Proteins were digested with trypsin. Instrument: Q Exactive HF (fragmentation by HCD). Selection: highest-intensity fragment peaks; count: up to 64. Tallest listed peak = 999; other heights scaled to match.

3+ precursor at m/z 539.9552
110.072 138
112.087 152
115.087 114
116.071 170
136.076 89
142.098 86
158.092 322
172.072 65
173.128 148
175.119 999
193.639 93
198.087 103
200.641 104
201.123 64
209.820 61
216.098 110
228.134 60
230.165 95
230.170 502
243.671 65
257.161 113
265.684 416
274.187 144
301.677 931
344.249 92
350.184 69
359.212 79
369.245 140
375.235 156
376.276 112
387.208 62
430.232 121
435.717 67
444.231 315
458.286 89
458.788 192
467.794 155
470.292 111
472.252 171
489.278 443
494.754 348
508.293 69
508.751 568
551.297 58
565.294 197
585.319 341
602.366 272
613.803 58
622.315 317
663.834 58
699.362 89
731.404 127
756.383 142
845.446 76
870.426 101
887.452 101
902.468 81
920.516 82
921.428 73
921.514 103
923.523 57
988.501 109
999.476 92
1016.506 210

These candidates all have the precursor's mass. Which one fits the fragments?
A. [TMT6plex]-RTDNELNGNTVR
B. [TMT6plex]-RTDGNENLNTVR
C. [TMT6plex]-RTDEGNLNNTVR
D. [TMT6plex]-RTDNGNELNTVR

Option: D; peptide: [TMT6plex]-RTDNGNELNTVR. Matching the b and y ions to the spectrum gives 12 for A, 14 for B, 13 for C and 16 for D.

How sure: confident, 99%
Assignments: immonium R-NH3 (112.087), y1-NH3 (158.092), int NG (172.072), int TV-CO (173.128), y1 (175.119), b1++ (193.639), int NT-H2O (198.087), int TV (201.123), int NT (216.098), int LN (228.134), intact tag (230.170), y2-NH3 (257.161), y2 (274.187), b3++ (301.677), b4-NH3++ (350.184), y3 (375.235), b5++ (387.208), b6-NH3++ (435.717), b6++ (444.231), b2-NH3 (470.292), y4-NH3 (472.252), y4 (489.278), b7++ (508.751), b8++ (565.294), b3-NH3 (585.319), y5 (602.366), b9-NH3++ (613.803), b9++ (622.315), b10-H2O++ (663.834), b4-NH3 (699.362), y6 (731.404), b5-NH3 (756.383), y7 (845.446), b6-NH3 (870.426), b6 (887.452), y8 (902.468), b7-NH3 (999.476)